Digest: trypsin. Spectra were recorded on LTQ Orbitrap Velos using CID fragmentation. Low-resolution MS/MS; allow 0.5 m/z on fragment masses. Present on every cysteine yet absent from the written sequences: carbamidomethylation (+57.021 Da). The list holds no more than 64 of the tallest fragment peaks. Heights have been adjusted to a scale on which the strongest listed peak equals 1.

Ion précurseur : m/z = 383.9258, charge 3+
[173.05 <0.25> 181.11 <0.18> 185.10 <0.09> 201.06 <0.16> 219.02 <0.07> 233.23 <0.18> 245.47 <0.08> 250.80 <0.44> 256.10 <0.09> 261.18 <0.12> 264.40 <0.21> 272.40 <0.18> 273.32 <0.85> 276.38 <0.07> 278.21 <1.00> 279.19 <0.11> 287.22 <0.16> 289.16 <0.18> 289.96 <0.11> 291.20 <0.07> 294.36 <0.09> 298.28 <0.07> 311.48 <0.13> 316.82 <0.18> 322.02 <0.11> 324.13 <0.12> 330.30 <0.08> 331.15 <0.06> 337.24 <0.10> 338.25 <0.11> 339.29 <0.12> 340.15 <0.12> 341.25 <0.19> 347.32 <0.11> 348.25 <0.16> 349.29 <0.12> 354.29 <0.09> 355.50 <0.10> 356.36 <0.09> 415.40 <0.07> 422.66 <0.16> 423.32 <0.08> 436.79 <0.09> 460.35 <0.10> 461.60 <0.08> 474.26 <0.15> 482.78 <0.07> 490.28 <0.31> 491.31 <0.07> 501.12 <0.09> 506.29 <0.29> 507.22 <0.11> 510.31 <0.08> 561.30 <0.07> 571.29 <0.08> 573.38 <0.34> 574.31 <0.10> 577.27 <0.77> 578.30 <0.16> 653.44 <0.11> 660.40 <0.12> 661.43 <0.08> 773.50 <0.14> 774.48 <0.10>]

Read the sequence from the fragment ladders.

A neutral mass of 1148.756 Da follows from the precursor at m/z 383.9258 with charge 3+.

From a start of water plus a proton (19.018), the y ions read from the C-terminal end:
y? 181.11: +162.09 = unidentified residues
y? 278.21: +97.10 = P
y? 490.28: +212.07 = a gap (could be D + P, or L/I + V, in either order)
y? 577.27: +86.99 = S
MH+ minus the last y ion: 572.49 = unidentified residues

b ions read from the N-terminal end; the starting point is a proton (1.007):
b? 474.26: +473.25 = unidentified residues
b? 573.38: +99.12 = V
b? 660.40: +87.02 = S
b? 773.50: +113.10 = L/I
Remainder from the last b ion to MH+ minus water: 358.25 = unidentified residues

The complement of y 278.21 lies 99.06 from b 773.50: V

Combined: [gap 473.25]VSLVP[gap 162.09]. These steps give only the mass of each gap. L stands for leucine or isoleucine, which have the same mass.

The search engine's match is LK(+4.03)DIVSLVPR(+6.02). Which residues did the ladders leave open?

473.25 = LK(+4.03)DI (calculated 473.315)
162.09 = R(+6.02) (calculated 162.121)
Peptide mass: 1148.753 Da (calculated).

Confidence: 99%
Peak assignments:
* 181.11 = y1
* 261.18 = y2-NH3
* 278.21 = y2
* 287.22 = b5++
* 289.16 = y5++
* 436.79 = b8++
* 474.26 = b4
* 490.28 = y4
* 491.31 = y4 iso1
* 573.38 = b5
* 574.31 = b5 iso1
* 577.27 = y5
* 578.30 = y5 iso1
* 660.40 = b6
* 773.50 = b7